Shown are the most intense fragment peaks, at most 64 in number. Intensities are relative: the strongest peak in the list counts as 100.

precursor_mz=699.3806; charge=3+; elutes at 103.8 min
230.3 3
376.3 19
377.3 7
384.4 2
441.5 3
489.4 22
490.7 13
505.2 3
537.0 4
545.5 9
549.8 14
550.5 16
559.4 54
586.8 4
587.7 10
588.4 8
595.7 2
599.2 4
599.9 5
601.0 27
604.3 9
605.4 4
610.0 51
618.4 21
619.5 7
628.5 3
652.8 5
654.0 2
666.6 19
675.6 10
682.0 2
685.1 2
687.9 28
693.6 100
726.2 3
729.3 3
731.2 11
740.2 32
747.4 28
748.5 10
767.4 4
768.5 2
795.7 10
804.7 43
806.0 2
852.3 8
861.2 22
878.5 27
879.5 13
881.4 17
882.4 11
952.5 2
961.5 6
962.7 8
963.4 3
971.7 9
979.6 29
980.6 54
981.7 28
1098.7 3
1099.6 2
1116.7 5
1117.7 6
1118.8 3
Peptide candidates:
1. [+229.1629]-FQVYNVHTMEELK[+229.1629] - 99%
PTMs: a TMT 6/10/11-plex tag on the N-terminus and a TMT 6/10/11-plex tag on K13
Chemical formula: C90[13C]8H152N20[15N]2O26S
Calculated monoisotopic mass: 2095.1178 Da
Matched intensity: 74%
Observed mass: 2095.120 Da
Residues the ladder does not order: F1-Q2
What each peak is:
230.3 3 unknown
376.3 19 y1
377.3 7 unknown
384.4 2 unknown
441.5 3 unknown
489.4 22 y2
490.7 13 b6 2+ or y6 2+
505.2 3 b2
537.0 4 unknown
545.5 9 unknown
549.8 14 unknown
550.5 16 b7-H2O 2+ or y7-NH3 2+
559.4 54 unknown
586.8 4 unknown
587.7 10 unknown
588.4 8 unknown
595.7 2 unknown
599.2 4 unknown
599.9 5 unknown
601.0 27 b8-H2O 2+
604.3 9 b3
605.4 4 b3 M+1
610.0 51 b8 2+
618.4 21 y3
619.5 7 y3 M+1
628.5 3 unknown
652.8 5 unknown
654.0 2 unknown
666.6 19 b9-H2O 2+
675.6 10 b9 2+
682.0 2 unknown
685.1 2 unknown
687.9 28 unknown
693.6 100 parent-H2O 3+
726.2 3 unknown
729.3 3 unknown
731.2 11 unknown
740.2 32 b10 2+
747.4 28 y4
748.5 10 y4 M+1
767.4 4 b4
768.5 2 b4 M+1
795.7 10 unknown
804.7 43 b11 2+
806.0 2 unknown
852.3 8 unknown
861.2 22 b12 2+
878.5 27 y5
879.5 13 y5 M+1
881.4 17 b5
882.4 11 b5 M+1
952.5 2 unknown
961.5 6 y6-H2O
962.7 8 unknown
963.4 3 unknown
971.7 9 unknown
979.6 29 y6
980.6 54 b6
981.7 28 b6 M+1
1098.7 3 unknown
1099.6 2 unknown
1116.7 5 y7
1117.7 6 b7
1118.8 3 b7 M+1

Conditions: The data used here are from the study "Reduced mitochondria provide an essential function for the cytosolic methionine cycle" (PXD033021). The sample originates from Paratrimastix pyriformis. Sample details: material: cells; tmt channels: differential centrifugation subcellular fractions (LOPIT). Protease: trypsin. Recorded with CID fragmentation (instrument: Orbitrap Fusion). Fragment m/z values are accurate only to about 0.5.